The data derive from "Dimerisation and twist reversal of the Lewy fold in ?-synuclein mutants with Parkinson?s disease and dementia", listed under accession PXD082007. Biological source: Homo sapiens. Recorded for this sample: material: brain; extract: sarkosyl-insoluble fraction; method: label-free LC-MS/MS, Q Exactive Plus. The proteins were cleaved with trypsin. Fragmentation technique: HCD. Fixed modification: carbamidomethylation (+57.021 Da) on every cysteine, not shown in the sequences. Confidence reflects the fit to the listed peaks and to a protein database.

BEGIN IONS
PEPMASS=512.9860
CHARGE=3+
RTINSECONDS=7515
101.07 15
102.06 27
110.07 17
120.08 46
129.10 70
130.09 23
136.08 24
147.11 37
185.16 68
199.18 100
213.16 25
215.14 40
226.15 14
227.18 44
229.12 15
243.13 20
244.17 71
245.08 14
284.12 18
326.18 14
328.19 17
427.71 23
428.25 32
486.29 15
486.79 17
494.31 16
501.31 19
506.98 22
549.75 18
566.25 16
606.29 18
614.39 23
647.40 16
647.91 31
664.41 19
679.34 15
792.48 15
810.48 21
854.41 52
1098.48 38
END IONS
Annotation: 147.11 (y(1)), 244.17 (y(2)), 501.31 (y(4)), 614.39 (y(5)), 647.91 (y(11)++), 243.13 (b(2)), 810.48 (b(7)), 647.40 (b(11)++), 129.10 (y(1)-H2O), 130.09 (y(1)-NH3), 226.15 (y(2)-H2O), 494.31 (b(4)-H2O), 664.41 (b(6)-H2O), 792.48 (b(7)-H2O), 102.06 (a(1)), 215.14 (a(2)), 506.98 (precursor-H2O+++), 101.07 (Q immonium)
Best candidate: ELLRVAQILKEPK, probability 0.99
Matched intensity: 44%
Cleavages seen: 6 of 12
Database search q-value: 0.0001
From protein: ATP synthase peripheral stalk subunit OSCP, mitochondrial (ATP5PO, P48047)
Protein positions: 61-73
Stretches of unproven order: E1-L2, L3-Q7, K10-E11